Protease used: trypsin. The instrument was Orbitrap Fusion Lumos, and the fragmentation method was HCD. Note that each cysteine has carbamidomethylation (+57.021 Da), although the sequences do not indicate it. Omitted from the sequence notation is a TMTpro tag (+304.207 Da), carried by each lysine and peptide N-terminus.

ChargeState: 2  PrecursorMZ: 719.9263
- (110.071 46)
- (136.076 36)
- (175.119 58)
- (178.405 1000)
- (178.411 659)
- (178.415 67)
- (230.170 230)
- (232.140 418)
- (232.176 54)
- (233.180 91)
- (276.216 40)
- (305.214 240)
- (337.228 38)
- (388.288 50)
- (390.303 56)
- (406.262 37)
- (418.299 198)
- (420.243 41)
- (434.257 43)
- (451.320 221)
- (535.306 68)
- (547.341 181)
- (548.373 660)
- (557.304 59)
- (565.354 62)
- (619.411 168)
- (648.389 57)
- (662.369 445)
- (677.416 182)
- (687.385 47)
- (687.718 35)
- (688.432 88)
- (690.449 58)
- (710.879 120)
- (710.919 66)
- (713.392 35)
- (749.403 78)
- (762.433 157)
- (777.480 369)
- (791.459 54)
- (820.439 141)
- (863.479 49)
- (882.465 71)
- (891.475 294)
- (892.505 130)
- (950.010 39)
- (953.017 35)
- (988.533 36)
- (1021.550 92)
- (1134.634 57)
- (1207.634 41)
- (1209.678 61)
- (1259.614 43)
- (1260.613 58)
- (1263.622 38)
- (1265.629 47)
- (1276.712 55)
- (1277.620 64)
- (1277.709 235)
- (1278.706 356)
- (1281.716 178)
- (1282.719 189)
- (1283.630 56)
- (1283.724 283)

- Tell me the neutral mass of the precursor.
  In daltons, 1437.838, from (m/z − 1.00728) × 2.

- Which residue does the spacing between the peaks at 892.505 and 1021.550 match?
  gap=129.045; residue=glutamate (E); residue mass=129.043

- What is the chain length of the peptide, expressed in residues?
  8 residues.

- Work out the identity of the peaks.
  451.320 -> y1 +K, 548.373 -> y2 +P, 619.411 -> y3 +A, 690.449 -> y4 +A, 777.480 -> y5 +S, 892.505 -> y6 +N[Deamidated], 1021.550 -> y7 +E, 418.299 -> b1 +L, 547.341 -> b2 +E, 662.369 -> b3 +N[Deamidated], 749.403 -> b4 +S, 820.439 -> b5 +A, 891.475 -> b6 +A, 988.533 -> b7 +P, 390.303 -> a1, 863.479 -> a6, 710.919 -> p-H2O²⁺, 305.214 -> whole tag

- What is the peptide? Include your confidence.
  1. LEN[Deamidated]SAAPK, 99%

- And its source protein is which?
  Splicing factor 3B subunit 2 (SF3B2, Q13435), residues 413 to 420.

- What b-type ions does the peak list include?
  b1, b2, b3, b4, b5, b6 and b7.

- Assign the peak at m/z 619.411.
  The ion observed at m/z 619.411 is y3. It represents the last 3 residues (APK), charge 1+.